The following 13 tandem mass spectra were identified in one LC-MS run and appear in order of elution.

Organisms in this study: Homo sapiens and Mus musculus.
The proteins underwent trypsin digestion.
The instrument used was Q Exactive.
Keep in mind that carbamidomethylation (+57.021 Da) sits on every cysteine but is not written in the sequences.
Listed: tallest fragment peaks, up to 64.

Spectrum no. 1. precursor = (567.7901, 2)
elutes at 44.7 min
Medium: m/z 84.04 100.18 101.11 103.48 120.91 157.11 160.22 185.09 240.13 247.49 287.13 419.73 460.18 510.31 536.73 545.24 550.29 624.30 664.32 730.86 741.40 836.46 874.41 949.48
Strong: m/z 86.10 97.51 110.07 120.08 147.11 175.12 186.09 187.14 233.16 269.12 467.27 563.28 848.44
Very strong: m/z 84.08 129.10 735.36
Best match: ANTLATSDVSR
Posterior probability: 99%
Fragment annotation: {"86.10": "imm(L/I)", "157.11": "y1-H2O", "175.12": "y1", "186.09": "b2", "269.12": "b3-H2O", "287.13": "b3", "563.28": "y5", "664.32": "y6", "735.36": "y7", "848.44": "y8"}

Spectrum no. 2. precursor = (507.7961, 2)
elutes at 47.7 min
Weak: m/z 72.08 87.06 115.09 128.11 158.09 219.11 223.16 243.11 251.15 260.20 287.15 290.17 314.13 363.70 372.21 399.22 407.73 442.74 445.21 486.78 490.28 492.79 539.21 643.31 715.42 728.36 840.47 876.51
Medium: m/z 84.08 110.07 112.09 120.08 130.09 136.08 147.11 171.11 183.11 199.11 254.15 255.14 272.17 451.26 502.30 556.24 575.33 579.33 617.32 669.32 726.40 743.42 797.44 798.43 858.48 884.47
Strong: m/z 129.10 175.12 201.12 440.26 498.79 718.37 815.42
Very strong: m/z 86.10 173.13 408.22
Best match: LSAFRPAPR
Posterior probability: 99%
Fragment annotation: {"86.10": "imm(L/I)", "112.09": "imm(R-NH3)", "120.08": "imm(F)", "158.09": "y1-NH3", "173.13": "a2", "175.12": "y1", "183.11": "b2-H2O", "201.12": "b2", "219.11": "internal AF", "254.15": "b3-H2O", "255.14": "y2-NH3", "272.17": "y2", "290.17": "y5-NH3^2", "363.70": "b7-NH3^2", "372.21": "b7^2", "399.22": "y7-NH3^2", "407.73": "y7^2", "440.26": "y4", "442.74": "y8-NH3^2", "451.26": "y8^2", "498.79": "p-H2O^2", "575.33": "b5", "579.33": "y5-NH3", "715.42": "a7", "726.40": "b7-NH3", "743.42": "b7", "797.44": "y7-NH3", "840.47": "b8", "884.47": "y8-NH3"}

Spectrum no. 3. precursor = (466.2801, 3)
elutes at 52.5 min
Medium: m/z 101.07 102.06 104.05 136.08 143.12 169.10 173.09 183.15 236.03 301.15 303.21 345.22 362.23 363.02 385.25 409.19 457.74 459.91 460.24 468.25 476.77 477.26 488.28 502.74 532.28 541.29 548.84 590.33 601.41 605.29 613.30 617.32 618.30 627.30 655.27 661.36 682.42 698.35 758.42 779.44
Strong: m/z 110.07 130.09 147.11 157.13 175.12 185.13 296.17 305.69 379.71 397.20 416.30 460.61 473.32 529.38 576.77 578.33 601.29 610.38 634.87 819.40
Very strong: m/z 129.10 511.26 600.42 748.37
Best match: ATQKGDPVAILKR
Posterior probability: 99%
Fragment annotation: {"101.07": "imm(Q)", "173.09": "b2", "175.12": "y1", "301.15": "b3", "303.21": "y2", "416.30": "y3", "460.61": "p-NH3^3", "529.38": "y4", "548.84": "y10^2", "600.42": "y5", "601.29": "b6", "698.35": "b7"}

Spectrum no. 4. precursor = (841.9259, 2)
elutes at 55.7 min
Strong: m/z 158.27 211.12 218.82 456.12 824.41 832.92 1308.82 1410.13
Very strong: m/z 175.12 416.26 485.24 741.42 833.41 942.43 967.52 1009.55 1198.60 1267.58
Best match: ARQEGSSPEPVEGLAR
Posterior probability: 90%
Fragment annotation: {"175.12": "y1", "211.12": "b2-NH3", "416.26": "y4", "485.24": "b4", "741.42": "y7", "832.92": "p-H2O^2", "833.41": "p-NH3^2", "942.43": "b9", "967.52": "y9", "1198.60": "y12", "1267.58": "b12"}

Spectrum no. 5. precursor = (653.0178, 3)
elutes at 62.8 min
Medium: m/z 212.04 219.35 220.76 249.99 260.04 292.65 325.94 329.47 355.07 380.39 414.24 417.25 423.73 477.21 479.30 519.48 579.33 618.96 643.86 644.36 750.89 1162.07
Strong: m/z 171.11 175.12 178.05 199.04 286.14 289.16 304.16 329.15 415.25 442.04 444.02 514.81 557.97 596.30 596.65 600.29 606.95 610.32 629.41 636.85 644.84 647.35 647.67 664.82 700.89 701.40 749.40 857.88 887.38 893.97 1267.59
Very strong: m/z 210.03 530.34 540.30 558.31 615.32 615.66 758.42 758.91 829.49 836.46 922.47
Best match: LGDGVDKDEAKAEVLKNR
Posterior probability: 99%
Fragment annotation: {"171.11": "b2", "175.12": "y1", "286.14": "b3", "289.16": "y2", "415.25": "y7^2", "417.25": "y3", "479.30": "y8^2", "514.81": "y9^2", "530.34": "y4", "557.97": "y15^3", "558.31": "y15^3 isotope", "579.33": "y10^2", "600.29": "b12^2", "615.32": "y17^3", "615.66": "y17^3 isotope", "629.41": "y5", "636.85": "y11^2", "647.35": "p-NH3^3", "664.82": "b13^2", "700.89": "y12^2", "701.40": "y12^2 isotope", "749.40": "y13-H2O^2", "758.42": "y13^2", "829.49": "y7", "836.46": "y15^2", "893.97": "y16^2", "922.47": "y17^2"}

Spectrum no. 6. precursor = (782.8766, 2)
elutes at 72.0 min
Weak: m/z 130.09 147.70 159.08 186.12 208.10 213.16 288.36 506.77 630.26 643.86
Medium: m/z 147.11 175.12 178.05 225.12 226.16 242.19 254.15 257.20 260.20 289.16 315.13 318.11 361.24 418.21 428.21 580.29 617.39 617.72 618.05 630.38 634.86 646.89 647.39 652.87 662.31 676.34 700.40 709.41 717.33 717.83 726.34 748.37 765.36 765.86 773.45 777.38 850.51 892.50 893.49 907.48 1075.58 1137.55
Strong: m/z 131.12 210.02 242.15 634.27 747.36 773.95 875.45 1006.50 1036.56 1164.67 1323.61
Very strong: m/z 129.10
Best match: LQGEMMKLSEENR
Posterior probability: 99%
Fragment annotation: {"175.12": "y1", "225.12": "b2-NH3", "242.15": "b2", "289.16": "y2", "315.13": "internal QGE", "318.11": "internal GEM", "418.21": "y3", "428.21": "b4", "634.27": "y5", "662.31": "y11^2", "717.33": "y12-H2O^2", "717.83": "y12-NH3^2", "726.34": "y12^2", "747.36": "y6", "875.45": "y7", "1006.50": "y8", "1137.55": "y9", "1323.61": "y11"}

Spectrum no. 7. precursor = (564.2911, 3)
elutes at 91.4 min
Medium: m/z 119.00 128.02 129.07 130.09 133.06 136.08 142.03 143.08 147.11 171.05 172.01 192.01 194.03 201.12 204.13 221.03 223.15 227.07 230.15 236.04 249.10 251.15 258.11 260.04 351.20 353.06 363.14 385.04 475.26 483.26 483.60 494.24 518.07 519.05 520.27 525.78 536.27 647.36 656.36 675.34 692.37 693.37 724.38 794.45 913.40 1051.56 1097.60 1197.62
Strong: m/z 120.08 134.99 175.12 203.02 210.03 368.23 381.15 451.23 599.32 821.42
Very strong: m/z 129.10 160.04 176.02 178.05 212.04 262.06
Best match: DQHLFTKEQLFER
Posterior probability: 99%
Fragment annotation: {"120.08": "imm(F)", "175.12": "y1", "227.07": "b2-NH3", "363.14": "b3-H2O", "381.15": "b3", "451.23": "y3", "475.26": "y7^2", "483.26": "y11^3", "483.60": "y11^3 isotope", "494.24": "b4", "525.78": "y8^2", "599.32": "y9^2", "675.34": "y5-NH3", "692.37": "y5", "724.38": "y11^2", "821.42": "y6", "1197.62": "y9"}

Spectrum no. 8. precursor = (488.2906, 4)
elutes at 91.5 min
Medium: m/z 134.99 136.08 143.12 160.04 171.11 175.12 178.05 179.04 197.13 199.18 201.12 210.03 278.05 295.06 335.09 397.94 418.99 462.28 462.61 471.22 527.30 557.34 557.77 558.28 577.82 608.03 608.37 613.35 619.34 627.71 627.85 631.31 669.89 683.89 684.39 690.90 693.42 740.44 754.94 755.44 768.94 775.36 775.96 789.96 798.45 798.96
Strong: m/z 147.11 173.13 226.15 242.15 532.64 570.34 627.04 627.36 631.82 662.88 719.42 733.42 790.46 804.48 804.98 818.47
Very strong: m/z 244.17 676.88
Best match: AGLLPNHRPRLPEGVVPK
Posterior probability: 90%
Fragment annotation: {"147.11": "y1", "226.15": "y2-H2O", "242.15": "b3", "244.17": "y2", "462.28": "y12^3", "462.61": "y12^3 isotope", "532.64": "y14^3", "570.34": "y15^3", "608.03": "y16^3", "608.37": "y16^3 isotope", "627.04": "y17^3", "684.39": "y12-NH3^2", "798.45": "y14^2", "798.96": "y14^2 isotope"}

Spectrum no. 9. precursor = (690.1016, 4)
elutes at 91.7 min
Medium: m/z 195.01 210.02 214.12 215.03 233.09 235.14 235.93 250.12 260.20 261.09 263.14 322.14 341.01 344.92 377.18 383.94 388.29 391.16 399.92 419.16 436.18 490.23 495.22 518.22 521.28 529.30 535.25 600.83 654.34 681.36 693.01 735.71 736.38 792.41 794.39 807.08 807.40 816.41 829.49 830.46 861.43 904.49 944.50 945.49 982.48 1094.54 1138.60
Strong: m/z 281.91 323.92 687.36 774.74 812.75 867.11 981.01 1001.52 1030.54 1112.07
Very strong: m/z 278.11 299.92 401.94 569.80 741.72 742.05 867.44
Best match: SAYNVYVAERFQEAKGDSPQEKLK
Posterior probability: 99%
Fragment annotation: {"260.20": "y2", "322.14": "b3", "377.18": "internal YNV", "388.29": "y3", "419.16": "b4-NH3", "436.18": "b4", "518.22": "b5-NH3", "535.25": "b5", "600.83": "y11^2", "654.34": "y17^3", "687.36": "y18^3", "741.72": "y19^3", "742.05": "y19^3 isotope", "774.74": "y20^3", "812.75": "y21^3", "867.11": "y22^3", "867.44": "y22^3 isotope", "944.50": "y8", "945.49": "y16^2", "981.01": "y17^2", "1001.52": "y9", "1030.54": "y18^2", "1112.07": "y19^2"}

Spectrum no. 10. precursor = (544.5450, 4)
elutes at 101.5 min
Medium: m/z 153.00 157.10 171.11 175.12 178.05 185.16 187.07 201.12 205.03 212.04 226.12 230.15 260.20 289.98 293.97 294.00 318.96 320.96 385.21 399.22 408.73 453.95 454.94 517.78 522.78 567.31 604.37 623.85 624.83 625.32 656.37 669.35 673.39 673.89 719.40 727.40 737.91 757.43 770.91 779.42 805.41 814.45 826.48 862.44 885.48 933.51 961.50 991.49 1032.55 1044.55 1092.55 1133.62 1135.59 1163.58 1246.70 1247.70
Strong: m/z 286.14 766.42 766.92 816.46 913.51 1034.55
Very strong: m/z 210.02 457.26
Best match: VALRTLGDTGFMPPDKITRS
Posterior probability: 90%
Fragment annotation: {"171.11": "b2", "286.14": "internal LGD", "408.73": "y7^2", "457.26": "y8^2", "522.78": "y9^2", "604.37": "y5", "624.83": "y11^2", "719.40": "y6", "816.46": "y7", "826.48": "b8", "913.51": "y8", "1044.55": "y9"}

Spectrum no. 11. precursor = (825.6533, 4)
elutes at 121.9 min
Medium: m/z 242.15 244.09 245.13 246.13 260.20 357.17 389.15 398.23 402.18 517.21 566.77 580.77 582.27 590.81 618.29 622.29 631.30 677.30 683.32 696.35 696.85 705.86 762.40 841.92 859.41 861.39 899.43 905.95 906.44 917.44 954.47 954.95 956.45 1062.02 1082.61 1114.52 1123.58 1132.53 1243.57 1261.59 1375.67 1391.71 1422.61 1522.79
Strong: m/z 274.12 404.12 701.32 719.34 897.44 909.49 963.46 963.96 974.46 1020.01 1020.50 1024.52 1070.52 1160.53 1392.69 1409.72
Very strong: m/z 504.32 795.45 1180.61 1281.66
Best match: LCDKTTPTGWTLDQCIQTGVDNPGHPFIK
Posterior probability: 99%
Fragment annotation: {"242.15": "internal IQ", "244.09": "internal DQ", "245.13": "internal PF", "246.13": "a2", "260.20": "y2", "274.12": "b2", "357.17": "internal LDQ", "389.15": "b3", "398.23": "y7^2", "402.18": "internal QCI", "404.12": "internal DQC", "504.32": "y4", "517.21": "internal LDQC", "580.77": "b10^2", "590.81": "y11^2", "618.29": "b5", "622.29": "b11-H2O^2", "631.30": "b11^2", "696.35": "y13-H2O^2", "696.85": "y13-NH3^2", "701.32": "b6-H2O", "719.34": "b6", "795.45": "y7", "841.92": "y15^2", "897.44": "y16-NH3^2", "899.43": "b8-H2O", "905.95": "y16^2", "909.49": "y8", "917.44": "b8", "954.95": "y17-NH3^2", "956.45": "b9-H2O", "963.46": "y17^2", "963.96": "y17^2 isotope", "974.46": "b9", "1020.01": "y18^2", "1020.50": "y18^2 isotope", "1024.52": "y9", "1062.02": "y19-NH3^2", "1070.52": "y19^2", "1160.53": "b10", "1180.61": "y11", "1243.57": "b11-H2O", "1261.59": "b11", "1281.66": "y12", "1391.71": "y13-H2O", "1392.69": "y13-NH3", "1409.72": "y13", "1522.79": "y14"}

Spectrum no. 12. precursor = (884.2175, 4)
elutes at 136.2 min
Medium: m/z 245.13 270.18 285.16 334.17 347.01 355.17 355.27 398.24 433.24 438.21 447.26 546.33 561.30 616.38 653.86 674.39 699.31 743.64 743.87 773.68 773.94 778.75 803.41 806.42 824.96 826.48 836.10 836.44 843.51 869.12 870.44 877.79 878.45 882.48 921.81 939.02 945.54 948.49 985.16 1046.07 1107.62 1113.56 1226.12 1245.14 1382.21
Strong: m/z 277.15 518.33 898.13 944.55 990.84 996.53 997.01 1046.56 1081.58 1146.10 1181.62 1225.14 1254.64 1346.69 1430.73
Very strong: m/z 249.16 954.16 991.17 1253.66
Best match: YLLGVQPAWGSAEAVDIDRSVAQYTGGIAKLER
Posterior probability: 99%
Fragment annotation: {"249.16": "a2", "270.18": "internal LGV", "277.15": "b2", "285.16": "internal GVQ", "398.24": "internal LGVQ", "447.26": "b4", "518.33": "a5", "546.33": "b5", "616.38": "y5", "653.86": "y12^2", "674.39": "b6", "824.96": "y15^2", "826.48": "y8-NH3", "836.10": "y24^3", "836.44": "y24^3 isotope", "843.51": "y8", "882.48": "y16^2", "898.13": "y25^3", "921.81": "y26^3", "939.02": "y17^2", "944.55": "y9", "954.16": "y27^3", "996.53": "y18^2", "1046.07": "y19^2", "1081.58": "y20^2", "1107.62": "y10", "1146.10": "y21^2", "1181.62": "y22^2", "1225.14": "y23^2", "1245.14": "y24-NH3^2", "1253.66": "y24^2", "1346.69": "y25^2", "1382.21": "y26^2", "1430.73": "y27^2"}

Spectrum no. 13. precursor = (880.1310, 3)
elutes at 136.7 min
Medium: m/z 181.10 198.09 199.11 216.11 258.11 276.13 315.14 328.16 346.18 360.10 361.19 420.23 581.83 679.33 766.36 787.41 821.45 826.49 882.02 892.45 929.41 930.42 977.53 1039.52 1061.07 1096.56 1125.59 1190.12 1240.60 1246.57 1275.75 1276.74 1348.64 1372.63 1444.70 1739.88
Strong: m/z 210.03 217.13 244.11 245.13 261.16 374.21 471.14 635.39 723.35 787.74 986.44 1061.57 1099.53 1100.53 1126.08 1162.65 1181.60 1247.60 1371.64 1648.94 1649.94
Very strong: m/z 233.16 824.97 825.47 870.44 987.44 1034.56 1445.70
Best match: LFQEDDEIPLYLKGGVADALLYR
Posterior probability: 90%
Fragment annotation: {"233.16": "a2", "258.11": "internal ADA", "261.16": "b2", "360.10": "internal EDD", "374.21": "internal PLY", "581.83": "y11^2", "635.39": "y5", "821.45": "y7", "824.97": "y15^2", "825.47": "y15^2 isotope", "977.53": "y9", "1034.56": "y10", "1061.07": "y19^2", "1061.57": "y19^2 isotope", "1125.59": "y20^2", "1162.65": "y11", "1275.75": "y12", "1648.94": "y15", "1649.94": "y15 isotope"}